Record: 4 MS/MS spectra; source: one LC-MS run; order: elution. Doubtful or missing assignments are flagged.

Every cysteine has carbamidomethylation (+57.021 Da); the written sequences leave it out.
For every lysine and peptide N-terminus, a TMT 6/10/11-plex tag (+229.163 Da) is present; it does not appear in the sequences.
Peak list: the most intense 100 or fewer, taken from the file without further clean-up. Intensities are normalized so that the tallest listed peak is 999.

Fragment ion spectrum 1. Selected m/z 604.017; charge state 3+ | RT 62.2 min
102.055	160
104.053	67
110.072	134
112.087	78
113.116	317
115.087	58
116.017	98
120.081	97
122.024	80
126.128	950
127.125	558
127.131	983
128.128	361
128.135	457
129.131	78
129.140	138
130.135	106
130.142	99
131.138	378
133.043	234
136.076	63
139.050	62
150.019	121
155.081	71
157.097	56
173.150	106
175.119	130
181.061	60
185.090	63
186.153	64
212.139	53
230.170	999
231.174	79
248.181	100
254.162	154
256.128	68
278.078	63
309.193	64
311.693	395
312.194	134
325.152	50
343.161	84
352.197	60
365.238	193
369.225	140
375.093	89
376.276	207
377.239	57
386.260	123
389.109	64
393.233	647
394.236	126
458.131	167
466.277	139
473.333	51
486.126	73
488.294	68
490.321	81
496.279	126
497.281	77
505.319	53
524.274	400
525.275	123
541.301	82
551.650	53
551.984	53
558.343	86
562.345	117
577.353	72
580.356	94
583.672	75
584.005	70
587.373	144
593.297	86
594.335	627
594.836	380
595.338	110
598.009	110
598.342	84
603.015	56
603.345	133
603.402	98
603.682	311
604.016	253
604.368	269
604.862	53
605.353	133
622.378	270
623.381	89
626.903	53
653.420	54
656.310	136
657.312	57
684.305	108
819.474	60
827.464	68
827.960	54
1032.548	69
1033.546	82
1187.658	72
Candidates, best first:
* FLSIERPDPRPPR isolated at M+1, 0.99
Chemical formula: C79[13C]4H134N23[15N]O21
Theoretical neutral mass: 1808.0260 Da
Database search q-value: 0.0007
Precursor neutral mass: 1809.029 Da (M+1 peak)
What each peak is: 102.06 imm E, 112.09 imm R-NH3, 120.08 imm F, 126.13 reporter, 127.13 reporter, 127.13 reporter, 128.13 reporter, 128.14 reporter, 129.13 reporter, 129.14 reporter, 130.14 reporter, 130.14 reporter, 131.14 reporter, 175.12 y1, 230.17 tag ion, 231.17 tag ion M+1, 254.16 y2-H2O, 311.69 y5 2+, 312.19 y5 2+ M+1, 352.20 y3-NH3, 369.23 y3, 377.24 b1, 488.29 b6 2+, 490.32 b2, 577.35 b3, 594.34 b8 2+, 594.84 b8 2+ M+1, 595.34 b8 2+ M+2, 598.01 prec-NH3 3+, 598.34 prec-NH3 3+ M+1, 603.68 prec 3+, 604.02 prec 3+ M+1, 622.38 y5, 623.38 y5 M+1, 819.47 b5, 1187.66 b8

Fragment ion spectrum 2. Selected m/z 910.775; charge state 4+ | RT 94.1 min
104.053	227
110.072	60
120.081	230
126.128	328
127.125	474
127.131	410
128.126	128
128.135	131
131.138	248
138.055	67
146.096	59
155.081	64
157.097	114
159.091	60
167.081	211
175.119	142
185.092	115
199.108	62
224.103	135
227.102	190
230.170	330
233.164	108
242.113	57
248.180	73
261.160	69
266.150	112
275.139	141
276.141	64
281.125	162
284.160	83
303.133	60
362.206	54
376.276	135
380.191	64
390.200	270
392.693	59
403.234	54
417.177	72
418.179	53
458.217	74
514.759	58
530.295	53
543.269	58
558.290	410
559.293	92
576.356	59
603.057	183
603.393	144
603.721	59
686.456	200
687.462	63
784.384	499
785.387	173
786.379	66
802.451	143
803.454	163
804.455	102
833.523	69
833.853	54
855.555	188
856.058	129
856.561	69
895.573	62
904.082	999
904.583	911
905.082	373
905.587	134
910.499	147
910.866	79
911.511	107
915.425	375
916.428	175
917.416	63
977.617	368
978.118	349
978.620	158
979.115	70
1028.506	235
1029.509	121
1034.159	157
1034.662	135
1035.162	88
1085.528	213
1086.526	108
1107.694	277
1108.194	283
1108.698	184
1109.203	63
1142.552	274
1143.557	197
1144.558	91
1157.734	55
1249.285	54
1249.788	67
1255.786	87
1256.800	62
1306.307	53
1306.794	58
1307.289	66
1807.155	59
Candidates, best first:
* CPAPEMLGGPSVFIFPPKPKDTLLIAR isolated at M+1, 0.99
Chemical formula: C161[13C]12H279N36[15N]3O41S2
Theoretical neutral mass: 3638.0701 Da
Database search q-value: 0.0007
Precursor neutral mass: 3639.071 Da (M+1 peak)
What each peak is: 104.05 imm M, 120.08 imm F, 126.13 reporter, 127.13 reporter, 127.13 reporter, 128.13 reporter, 128.14 reporter, 131.14 reporter, 155.08 int GP, 157.10 int PS-CO, 167.08 int PS-H2O, 175.12 y1, 185.09 int PS, 199.11 int PE-CO, 224.10 int GPS-H2O, 227.10 int PE, 230.17 tag ion, 233.16 int FI-CO, 242.11 int GPS, 261.16 int FI, 266.15 int PAP, 284.16 int PSV, 362.21 a1, 390.20 b1, 530.30 a3, 558.29 b3, 559.29 b3 M+1, 603.06 y12 3+, 603.39 y12 3+ M+1, 686.46 y6, 687.46 y6 M+1, 784.38 b5, 785.39 b5 M+1, 855.56 y11 2+, 856.06 y11 2+ M+1, 856.56 y11 2+ M+2, 895.57 y12-NH3 2+, 904.08 y12 2+, 904.58 y12 2+ M+1, 905.08 y12 2+ M+2, 905.59 y12 2+ M+3, 915.43 b6, 916.43 b6 M+1, 977.62 y13 2+, 978.12 y13 2+ M+1, 978.62 y13 2+ M+2, 979.12 y13 2+ M+3, 1028.51 b7, 1029.51 b7 M+1, 1034.16 y14 2+, 1034.66 y14 2+ M+1, 1035.16 y14 2+ M+2, 1085.53 b8, 1086.53 b8 M+1, 1107.69 y15 2+, 1108.19 y15 2+ M+1, 1108.70 y15 2+ M+2, 1109.20 y15 2+ M+3, 1142.55 b9, 1143.56 b9 M+1, 1144.56 b9 M+2, 1255.79 y9, 1807.16 y12

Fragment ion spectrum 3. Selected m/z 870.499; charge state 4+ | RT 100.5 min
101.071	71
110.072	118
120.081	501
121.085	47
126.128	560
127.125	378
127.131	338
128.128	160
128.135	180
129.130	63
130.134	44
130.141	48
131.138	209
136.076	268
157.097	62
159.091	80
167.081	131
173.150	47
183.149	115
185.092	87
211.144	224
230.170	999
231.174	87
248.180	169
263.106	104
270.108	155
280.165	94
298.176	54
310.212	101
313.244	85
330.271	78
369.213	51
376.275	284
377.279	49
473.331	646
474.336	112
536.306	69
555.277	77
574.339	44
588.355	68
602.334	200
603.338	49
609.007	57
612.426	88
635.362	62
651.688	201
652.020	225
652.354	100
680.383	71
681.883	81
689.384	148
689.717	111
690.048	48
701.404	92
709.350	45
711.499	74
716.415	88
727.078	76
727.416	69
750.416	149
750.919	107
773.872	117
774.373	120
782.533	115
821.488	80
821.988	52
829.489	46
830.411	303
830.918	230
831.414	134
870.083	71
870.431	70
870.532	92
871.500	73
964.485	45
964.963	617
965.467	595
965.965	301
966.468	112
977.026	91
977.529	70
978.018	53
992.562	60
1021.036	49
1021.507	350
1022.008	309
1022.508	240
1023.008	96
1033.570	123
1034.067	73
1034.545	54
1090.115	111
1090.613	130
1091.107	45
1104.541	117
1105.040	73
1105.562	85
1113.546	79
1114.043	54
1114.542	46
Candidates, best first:
* GLVLVAFSQYLQQCPFEDHVKLAK isolated at M+1, 0.40
Precursor neutral mass: 3477.967 Da (M+1 peak)
What each peak is: 101.07 imm Q, 110.07 imm H, 120.08 imm F, 121.09 imm F M+1, 126.13 reporter, 127.13 reporter, 127.13 reporter, 128.13 reporter, 128.14 reporter, 129.13 reporter, 130.13 reporter, 130.14 reporter, 131.14 reporter, 136.08 imm Y, 230.17 tag ion, 231.17 tag ion M+1, 376.28 y1, 377.28 y1 M+1, 612.43 b4, 711.50 b5, 782.53 b6, 821.49 y10 2+, 821.99 y10 2+ M+1

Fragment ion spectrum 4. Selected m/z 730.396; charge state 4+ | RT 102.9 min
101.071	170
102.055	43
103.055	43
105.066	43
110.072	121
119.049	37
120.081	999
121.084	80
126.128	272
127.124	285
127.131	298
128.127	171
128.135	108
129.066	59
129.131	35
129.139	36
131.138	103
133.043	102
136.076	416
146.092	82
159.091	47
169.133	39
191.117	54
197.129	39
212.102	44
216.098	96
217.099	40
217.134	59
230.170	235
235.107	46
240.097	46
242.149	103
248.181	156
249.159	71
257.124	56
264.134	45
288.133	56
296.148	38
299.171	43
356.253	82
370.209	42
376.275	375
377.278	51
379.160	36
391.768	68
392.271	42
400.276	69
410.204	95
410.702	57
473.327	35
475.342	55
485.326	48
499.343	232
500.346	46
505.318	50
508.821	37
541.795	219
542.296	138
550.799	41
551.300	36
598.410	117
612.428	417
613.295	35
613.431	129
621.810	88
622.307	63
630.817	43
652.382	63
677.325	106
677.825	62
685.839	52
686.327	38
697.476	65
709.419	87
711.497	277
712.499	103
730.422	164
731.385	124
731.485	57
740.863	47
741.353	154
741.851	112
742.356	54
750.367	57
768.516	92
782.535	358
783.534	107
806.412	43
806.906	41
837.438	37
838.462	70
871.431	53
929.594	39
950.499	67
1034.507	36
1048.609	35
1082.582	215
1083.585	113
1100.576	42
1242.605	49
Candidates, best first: not identified
Precursor neutral mass: 2917.555 Da

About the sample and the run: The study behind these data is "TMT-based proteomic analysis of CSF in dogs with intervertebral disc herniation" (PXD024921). Sample: Canis lupus familiaris. Peptides were produced with trypsin as the protease. Measured on Q Exactive Plus.